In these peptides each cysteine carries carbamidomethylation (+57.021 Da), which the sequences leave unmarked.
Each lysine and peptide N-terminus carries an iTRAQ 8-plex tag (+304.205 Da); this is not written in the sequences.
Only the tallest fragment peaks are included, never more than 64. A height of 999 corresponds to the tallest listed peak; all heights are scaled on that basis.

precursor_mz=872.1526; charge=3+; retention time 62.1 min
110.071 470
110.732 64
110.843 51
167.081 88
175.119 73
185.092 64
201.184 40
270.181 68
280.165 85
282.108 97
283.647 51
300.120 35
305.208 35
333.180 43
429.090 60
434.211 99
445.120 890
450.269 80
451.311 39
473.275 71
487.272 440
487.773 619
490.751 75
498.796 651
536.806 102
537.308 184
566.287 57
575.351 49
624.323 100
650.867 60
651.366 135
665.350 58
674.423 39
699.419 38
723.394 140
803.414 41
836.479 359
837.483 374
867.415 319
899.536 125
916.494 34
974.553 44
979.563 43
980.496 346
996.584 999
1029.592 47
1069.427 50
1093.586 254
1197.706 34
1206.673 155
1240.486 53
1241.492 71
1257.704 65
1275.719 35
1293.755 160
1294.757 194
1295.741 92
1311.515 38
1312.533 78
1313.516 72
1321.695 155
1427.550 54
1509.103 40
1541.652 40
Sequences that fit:
1) NM[+15.9949]VSDLLIDPSLPPQVISSLR (99%)
PTMs: oxidation on M2; Molecular formula: C108[13C]7H196N29[15N]O36S; Theoretical neutral mass: 2613.4354 Da; Matched intensity: 44%; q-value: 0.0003; Protein: cGMP-inhibited 3',5'-cyclic phosphodiesterase 3B (Pde3b, Q63085); Precursor neutral mass: 2613.436 Da; Order not fixed by the main ion series: N1-M2, S4-D5, P10-L12, P14-Q15, I17-L20
Peak assignments: 175.119 y1+; 282.108 int DPS-H2O; 300.120 int DPS; 305.208 cleaved tag; 450.269 y8++; 498.796 y9++; 566.287 b2+; 575.351 y5+; 665.350 b3+; 674.423 y6+; 803.414 b5-CH4SO+; 867.415 b5+; 899.536 y8+; 916.494 b6-CH4SO+; 979.563 y9-NH3+; 980.496 b6+; 996.584 y9+; 1029.592 b7-CH4SO+; 1093.586 b7+; 1206.673 b8+; 1257.704 b9-CH4SO+; 1293.755 y12+; 1294.757 y12+ isotope; 1295.741 y12+ 2nd isotope; 1321.695 b9+

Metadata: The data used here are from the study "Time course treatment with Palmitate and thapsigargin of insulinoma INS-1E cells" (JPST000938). Source species: Rattus rattus. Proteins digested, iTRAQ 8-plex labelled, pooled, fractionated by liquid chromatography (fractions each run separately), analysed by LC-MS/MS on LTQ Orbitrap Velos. Conditions of this sample: material: INS-1E insulinoma cells; strain: INS-1E. The enzyme used for digestion was trypsin. Fragmentation was carried out by HCD, with LTQ Orbitrap Velos as the instrument.